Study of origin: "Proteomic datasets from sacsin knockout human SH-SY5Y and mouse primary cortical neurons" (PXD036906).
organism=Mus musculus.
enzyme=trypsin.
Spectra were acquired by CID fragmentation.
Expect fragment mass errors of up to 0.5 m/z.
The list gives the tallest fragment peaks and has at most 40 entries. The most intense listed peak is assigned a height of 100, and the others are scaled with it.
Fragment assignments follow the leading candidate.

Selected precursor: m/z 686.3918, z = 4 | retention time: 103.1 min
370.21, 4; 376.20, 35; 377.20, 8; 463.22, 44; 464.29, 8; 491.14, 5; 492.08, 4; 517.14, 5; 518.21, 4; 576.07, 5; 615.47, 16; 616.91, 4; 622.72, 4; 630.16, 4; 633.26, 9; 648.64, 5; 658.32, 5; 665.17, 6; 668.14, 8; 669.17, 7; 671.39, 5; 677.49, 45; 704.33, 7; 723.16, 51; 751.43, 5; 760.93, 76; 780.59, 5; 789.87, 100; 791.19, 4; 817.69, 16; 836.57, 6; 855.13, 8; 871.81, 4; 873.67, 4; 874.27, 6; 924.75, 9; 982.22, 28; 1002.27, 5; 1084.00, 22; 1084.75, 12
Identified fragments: 376.20 -> y1 | 377.20 -> y1 isotope | 463.22 -> y2 | 464.29 -> y2 isotope | 615.47 -> y4-H2O | 633.26 -> y4 | 671.39 -> a4 | 723.16 -> y11²⁺ | 751.43 -> y12²⁺ | 780.59 -> y5 | 817.69 -> b13²⁺ | 924.75 -> b15²⁺ | 982.22 -> b16²⁺ | 1084.00 -> b18²⁺
Ranking:
1) (tmt)-LENILLDSNGHVVLTDFGLSK(tmt) (confidence 99%)
Molecular formula: C118[13C]8H206N28[15N]2O37 | Mass error: +0.4 ppm | Bonds covered: 9 of 20 | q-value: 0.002 | Neutral mass: 2741.538 Da | Order not fixed by the main ion series: L1-N9, H11-V13, L14-T15